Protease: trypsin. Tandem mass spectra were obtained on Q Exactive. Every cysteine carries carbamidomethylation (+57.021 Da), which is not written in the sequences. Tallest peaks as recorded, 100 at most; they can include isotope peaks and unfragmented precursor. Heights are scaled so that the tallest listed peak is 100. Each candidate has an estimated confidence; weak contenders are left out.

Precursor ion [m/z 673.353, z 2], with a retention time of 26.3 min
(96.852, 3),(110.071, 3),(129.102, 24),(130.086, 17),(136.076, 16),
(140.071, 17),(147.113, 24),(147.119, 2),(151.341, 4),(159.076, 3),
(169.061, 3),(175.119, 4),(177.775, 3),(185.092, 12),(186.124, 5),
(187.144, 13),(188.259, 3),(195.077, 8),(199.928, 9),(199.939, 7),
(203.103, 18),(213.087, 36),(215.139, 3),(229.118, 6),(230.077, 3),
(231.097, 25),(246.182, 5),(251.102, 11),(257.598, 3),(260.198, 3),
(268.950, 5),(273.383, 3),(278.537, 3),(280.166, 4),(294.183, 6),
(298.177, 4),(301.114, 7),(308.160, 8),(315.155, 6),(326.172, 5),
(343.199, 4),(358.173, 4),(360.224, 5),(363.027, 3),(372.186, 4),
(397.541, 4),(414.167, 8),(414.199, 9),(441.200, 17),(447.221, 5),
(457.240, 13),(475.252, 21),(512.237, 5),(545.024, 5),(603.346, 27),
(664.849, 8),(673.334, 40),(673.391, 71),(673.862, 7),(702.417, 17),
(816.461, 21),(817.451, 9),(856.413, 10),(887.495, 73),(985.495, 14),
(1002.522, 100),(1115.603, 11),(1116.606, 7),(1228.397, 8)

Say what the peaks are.
m/z 147.113: y1
m/z 246.182: y2
m/z 360.224: y3
m/z 475.252: y4
m/z 603.346: y5
m/z 702.417: y6
m/z 816.461: y7
m/z 887.495: y8
m/z 1002.522: y9
m/z 1115.603: y10
m/z 231.097: b2
m/z 129.102: y1-H2O
m/z 130.086: y1-NH3
m/z 343.199: y3-NH3
m/z 457.240: y4-H2O
m/z 985.495: y9-NH3
m/z 213.087: b2-H2O
m/z 326.172: b3-H2O
m/z 441.200: b4-H2O
m/z 512.237: b5-H2O
m/z 203.103: a2
m/z 187.144: int(TI-CO)
m/z 215.139: int(TI)
m/z 229.118: int(ID)
m/z 230.077: int(DN)
m/z 301.114: int(DAN)
m/z 358.173: int(KDN)
m/z 414.199: int(IDAN)
m/z 1116.606: y10 M+1

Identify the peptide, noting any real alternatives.
* ETIDANVKDNVK (very strong)